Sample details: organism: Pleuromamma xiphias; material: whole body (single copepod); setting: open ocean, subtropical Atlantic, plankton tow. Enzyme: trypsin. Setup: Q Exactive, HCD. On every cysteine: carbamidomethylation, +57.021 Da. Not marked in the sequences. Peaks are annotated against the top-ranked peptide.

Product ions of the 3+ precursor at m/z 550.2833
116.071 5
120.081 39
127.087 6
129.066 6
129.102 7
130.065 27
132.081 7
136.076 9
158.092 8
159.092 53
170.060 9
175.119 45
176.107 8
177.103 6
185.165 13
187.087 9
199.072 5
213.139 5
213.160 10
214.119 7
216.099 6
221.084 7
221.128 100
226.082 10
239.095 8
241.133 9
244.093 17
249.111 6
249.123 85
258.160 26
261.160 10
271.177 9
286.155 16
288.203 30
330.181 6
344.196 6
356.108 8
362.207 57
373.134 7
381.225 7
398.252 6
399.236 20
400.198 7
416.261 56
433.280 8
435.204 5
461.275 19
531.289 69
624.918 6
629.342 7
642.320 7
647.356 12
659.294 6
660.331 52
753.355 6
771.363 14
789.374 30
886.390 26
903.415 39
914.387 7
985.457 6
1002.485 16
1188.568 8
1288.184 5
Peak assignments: 120.081 -> immonium F; 158.092 -> y1-NH3; 159.092 -> immonium W; 175.119 -> y1; 185.165 -> LV-CO internal; 213.160 -> LV internal; 214.119 -> VN internal; 216.099 -> NE-CO internal; 221.128 -> a2; 226.082 -> NE-H2O internal; 244.093 -> NE internal; 249.123 -> b2; 258.160 -> VW-CO internal; 261.160 -> FL internal; 271.177 -> y2-NH3; 286.155 -> VW internal; 288.203 -> y2; 344.196 -> b3-H2O; 362.207 -> b3; 373.134 -> NEE internal; 398.252 -> y3-H2O; 399.236 -> y3-NH3; 400.198 -> WVN internal; 416.261 -> y3; 433.280 -> a4; 461.275 -> b4; 531.289 -> y4; 629.342 -> b5-H2O; 642.320 -> y5-H2O; 647.356 -> b5; 660.331 -> y5; 771.363 -> y6-H2O; 789.374 -> y6; 886.390 -> y7-NH3; 903.415 -> y7; 985.457 -> y8-NH3; 1002.485 -> y8; 1188.568 -> y9
Call: TFLVWVNEEDQIR (about even, 50%); or TFLVWVNEEDQLR (about even, 50%)
Neutral mass: 1647.828 Da